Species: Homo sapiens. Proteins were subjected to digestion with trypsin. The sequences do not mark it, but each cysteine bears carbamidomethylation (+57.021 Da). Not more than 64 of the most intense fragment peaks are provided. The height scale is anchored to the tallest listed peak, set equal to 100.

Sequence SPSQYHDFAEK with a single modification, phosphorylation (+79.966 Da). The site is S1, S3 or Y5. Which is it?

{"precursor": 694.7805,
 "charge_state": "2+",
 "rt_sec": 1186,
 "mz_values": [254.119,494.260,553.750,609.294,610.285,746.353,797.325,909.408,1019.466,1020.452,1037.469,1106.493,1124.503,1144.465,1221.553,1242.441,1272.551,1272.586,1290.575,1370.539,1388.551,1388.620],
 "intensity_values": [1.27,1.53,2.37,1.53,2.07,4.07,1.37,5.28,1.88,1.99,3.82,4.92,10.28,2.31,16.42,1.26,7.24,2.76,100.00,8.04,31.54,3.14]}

The peptide is S(ph)PSQYHDFAEK, with the modification on S1. Modification at S1 explains y9 at 1124.503 and y10 at 1221.553; modification at S3 does not. A modification at S1 accounts for y7 at 909.408, y9 at 1124.503 and y10 at 1221.553, whereas one at Y5 does not.

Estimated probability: 95%
What each peak is: precursor = 1388.55, y10 = 1221.55, y9 = 1124.50, y7 = 909.41, y9-H2O = 1106.49, y6 = 746.35, y8 = 1037.47, y9-H2O²⁺ = 553.75, b10-H3PO4 = 1144.47, y8-NH3 = 1020.45, y8-H2O = 1019.47, y4 = 494.26, y5 = 609.29, b7-H3PO4 = 797.33, b10 = 1242.44